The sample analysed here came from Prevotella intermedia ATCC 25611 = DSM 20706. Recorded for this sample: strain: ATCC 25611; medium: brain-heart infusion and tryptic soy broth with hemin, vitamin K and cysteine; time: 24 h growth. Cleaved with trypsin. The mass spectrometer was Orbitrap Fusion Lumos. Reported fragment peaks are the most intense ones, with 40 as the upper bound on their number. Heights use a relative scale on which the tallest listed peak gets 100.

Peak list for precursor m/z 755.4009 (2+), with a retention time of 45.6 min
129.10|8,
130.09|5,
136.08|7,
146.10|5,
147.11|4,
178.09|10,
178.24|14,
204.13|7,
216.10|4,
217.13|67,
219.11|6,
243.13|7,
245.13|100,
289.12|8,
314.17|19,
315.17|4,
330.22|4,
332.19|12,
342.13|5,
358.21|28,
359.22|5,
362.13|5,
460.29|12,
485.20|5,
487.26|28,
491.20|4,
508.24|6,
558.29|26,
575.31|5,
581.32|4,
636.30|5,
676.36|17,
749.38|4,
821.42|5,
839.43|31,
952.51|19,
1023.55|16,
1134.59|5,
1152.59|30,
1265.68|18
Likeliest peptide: [Delta:H(2)C(2)]-FAIEAIYTDKQGK (prob. 0.90)
Modifications: an acetaldehyde adduct on the N-terminus
Calculated monoisotopic mass: 1508.7875 Da
Precursor mass error: -0.2 ppm
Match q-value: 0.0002
Observed mass: 1508.787 Da
Residues the ladder does not order: F1-A2
Peaks accounted for:
129.10  y1-18
130.09  y1-17
136.08  Y immonium
146.10  a1
147.11  y1
204.13  y2
217.13  a2
243.13  internal IE
245.13  b2
314.17  internal AIE
315.17  y3-17
330.22  a3
332.19  y3
358.21  b3
460.29  y4
487.26  b4
508.24  internal YTDK
558.29  b5
575.31  y5
676.36  y6
821.42  y7-18
839.43  y7
952.51  y8
1023.55  y9
1134.59  y10-18
1152.59  y10
1265.68  y11